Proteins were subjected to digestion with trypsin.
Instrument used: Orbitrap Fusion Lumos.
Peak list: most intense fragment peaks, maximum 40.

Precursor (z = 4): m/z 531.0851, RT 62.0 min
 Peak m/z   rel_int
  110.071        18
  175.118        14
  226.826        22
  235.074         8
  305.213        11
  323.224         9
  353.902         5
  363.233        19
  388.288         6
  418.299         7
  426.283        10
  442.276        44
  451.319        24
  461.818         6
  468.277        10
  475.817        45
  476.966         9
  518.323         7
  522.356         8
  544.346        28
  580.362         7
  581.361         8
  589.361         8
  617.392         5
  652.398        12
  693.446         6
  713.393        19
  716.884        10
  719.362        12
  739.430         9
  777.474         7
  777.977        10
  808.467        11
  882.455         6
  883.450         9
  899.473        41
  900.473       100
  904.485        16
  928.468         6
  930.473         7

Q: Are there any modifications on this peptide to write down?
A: Yes, a TMTpro tag on the N-terminus, a TMTpro tag on K2, deamidation on N7 and a TMTpro tag on K10.

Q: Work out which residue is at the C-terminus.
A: The residue is lysine (K).

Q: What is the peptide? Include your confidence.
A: [TMTpro]-NK[TMTpro]VHIIN[Deamidated]LEK[TMTpro]
P(correct): 0.98

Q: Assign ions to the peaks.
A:
  451.32 y(1)
  580.36 y(2)
  693.45 y(3)
  808.47 y(4)
  426.28 b(2)++
  475.82 b(3)++
  544.35 b(4)++
  363.23 b(4)+++
  476.97 b(7)+++
  110.07 Imm-H
  305.21 cleaved tag